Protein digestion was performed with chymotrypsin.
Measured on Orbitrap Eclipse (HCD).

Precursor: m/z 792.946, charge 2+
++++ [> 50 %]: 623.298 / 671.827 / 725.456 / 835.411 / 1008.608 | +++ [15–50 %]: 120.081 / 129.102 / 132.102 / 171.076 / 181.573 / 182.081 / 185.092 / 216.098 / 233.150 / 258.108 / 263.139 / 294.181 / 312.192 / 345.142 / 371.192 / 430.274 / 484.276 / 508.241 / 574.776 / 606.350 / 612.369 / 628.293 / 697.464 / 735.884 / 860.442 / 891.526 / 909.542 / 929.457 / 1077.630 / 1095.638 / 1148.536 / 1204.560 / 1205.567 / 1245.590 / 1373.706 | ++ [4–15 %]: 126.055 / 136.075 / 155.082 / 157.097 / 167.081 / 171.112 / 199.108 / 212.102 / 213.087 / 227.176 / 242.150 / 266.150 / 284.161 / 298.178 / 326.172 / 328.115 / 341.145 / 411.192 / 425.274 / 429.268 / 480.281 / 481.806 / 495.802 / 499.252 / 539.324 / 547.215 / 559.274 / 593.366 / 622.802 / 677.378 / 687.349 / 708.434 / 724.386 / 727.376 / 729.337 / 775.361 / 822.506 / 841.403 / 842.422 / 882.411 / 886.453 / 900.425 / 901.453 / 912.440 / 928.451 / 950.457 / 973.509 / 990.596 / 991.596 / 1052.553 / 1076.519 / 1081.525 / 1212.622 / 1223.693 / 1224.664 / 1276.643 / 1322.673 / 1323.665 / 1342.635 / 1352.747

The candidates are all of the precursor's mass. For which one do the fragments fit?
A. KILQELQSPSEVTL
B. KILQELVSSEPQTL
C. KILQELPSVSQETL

(C)
Ion types: b and y; matched: 7 for A, 8 for B and 12 for C.

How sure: 0.99
Ions assigned: y1 = 132.102; y2 = 233.150; internal PSV-H2O = 266.150; internal PSV = 284.161; internal LPS = 298.178; internal SQE = 345.142; internal LQE = 371.192; internal ILQE = 484.276; b9-H2O(2+) = 495.802; internal PSVSQ = 499.252; b10-H2O(2+) = 539.324; y5-H2O = 559.274; b5 = 612.369; internal PSVSQE = 628.293; a6 = 697.464; b6-NH3 = 708.434; b6 = 725.456; b7 = 822.506; y8-H2O = 842.422; y8 = 860.442; b8-H2O = 891.526; b8 = 909.542; y9 = 973.509; b9-H2O = 990.596; b9-NH3 = 991.596; b9 = 1008.608; b10-H2O = 1077.630; b10 = 1095.638; y11-H2O = 1212.622; b11 = 1223.693; b12 = 1352.747